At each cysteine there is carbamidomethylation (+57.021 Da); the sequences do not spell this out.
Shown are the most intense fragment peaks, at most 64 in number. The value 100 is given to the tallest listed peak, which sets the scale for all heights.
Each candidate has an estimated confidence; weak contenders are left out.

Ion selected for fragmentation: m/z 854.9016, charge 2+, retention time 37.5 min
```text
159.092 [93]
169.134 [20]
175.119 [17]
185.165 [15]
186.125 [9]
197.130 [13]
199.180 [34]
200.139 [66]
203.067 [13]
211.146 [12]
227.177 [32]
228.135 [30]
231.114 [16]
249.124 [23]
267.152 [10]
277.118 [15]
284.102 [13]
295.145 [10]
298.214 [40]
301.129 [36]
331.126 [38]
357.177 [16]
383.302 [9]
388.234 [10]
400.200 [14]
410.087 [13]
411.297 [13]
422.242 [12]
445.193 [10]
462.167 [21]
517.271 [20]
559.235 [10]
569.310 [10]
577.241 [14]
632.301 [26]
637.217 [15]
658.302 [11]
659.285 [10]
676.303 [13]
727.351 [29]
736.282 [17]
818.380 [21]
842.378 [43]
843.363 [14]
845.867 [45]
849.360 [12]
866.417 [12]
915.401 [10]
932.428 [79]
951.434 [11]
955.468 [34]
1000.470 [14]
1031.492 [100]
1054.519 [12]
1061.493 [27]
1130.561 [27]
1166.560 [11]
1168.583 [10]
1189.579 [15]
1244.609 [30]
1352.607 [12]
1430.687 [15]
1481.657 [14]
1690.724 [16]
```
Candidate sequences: {"NIEYQSFEEFFQK": "high"}
Modified residues: none
Calculated monoisotopic mass: 1707.7781 Da
Share of listed intensity explained: 13%
Backbone bonds with an ion: 5 of 12
Measured neutral mass: 1707.789 Da
Fragment ions:
mz,ion
200.139,a2
228.135,b2
357.177,b3
422.242,y3
569.310,y4
1061.493,y8
1352.607,y10
1481.657,y11

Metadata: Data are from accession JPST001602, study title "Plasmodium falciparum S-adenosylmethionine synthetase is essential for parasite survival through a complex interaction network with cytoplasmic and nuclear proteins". The sample: organism: Plasmodium falciparum; strain: NF54; extract: streptavidin pull-down of biotinylated proteins; method: nanoLC-MS/MS Orbitrap Exploris 480 DDA positive mode. The proteins had been digested by trypsin. The experiment used HCD for fragmentation.